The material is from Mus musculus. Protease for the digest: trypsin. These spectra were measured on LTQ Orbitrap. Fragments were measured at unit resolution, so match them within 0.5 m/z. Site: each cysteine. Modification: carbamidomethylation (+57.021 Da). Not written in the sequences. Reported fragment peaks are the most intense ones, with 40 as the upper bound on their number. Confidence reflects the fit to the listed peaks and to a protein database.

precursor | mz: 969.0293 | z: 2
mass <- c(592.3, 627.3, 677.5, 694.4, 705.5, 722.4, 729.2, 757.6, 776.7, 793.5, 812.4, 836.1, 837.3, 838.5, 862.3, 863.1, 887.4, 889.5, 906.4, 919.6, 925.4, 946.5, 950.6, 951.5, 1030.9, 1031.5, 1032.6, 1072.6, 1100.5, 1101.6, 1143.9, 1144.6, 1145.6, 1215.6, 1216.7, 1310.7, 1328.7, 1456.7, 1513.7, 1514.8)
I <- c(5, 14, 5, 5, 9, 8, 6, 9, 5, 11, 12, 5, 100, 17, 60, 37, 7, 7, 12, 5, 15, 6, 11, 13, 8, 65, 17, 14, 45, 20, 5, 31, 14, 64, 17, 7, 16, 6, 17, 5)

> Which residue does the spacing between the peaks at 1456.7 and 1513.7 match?
Subtraction gives 57.0, which matches the residue mass of glycine (G) (57.0).

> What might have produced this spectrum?
VNPLGGAIALGHPLGCTGAR[Label:13C(6)]
Reliability: 0.99
Not ruled out: nothing close

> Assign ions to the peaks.
592.3 [b7-NH3]; 627.3 [y6]; 694.4 [a8]; 705.5 [b8-NH3]; 729.2 [y15(2+)]; 757.6 [y16(2+)]; 793.5 [b9]; 837.3 [y8]; 838.5 [y8+i]; 862.3 [y18(2+)]; 889.5 [b10-NH3]; 906.4 [b10]; 919.6 [y19(2+)]; 946.5 [b11-NH3]; 1031.5 [y10]; 1032.6 [y10+i]; 1072.6 [a12]; 1100.5 [b12]; 1101.6 [b12+i]; 1144.6 [y11]; 1145.6 [y11+i]; 1215.6 [y12]; 1216.7 [y12+i]; 1328.7 [y13]; 1456.7 [y15]; 1513.7 [y16]; 1514.8 [y16+i]

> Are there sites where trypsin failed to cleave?
Count: 0.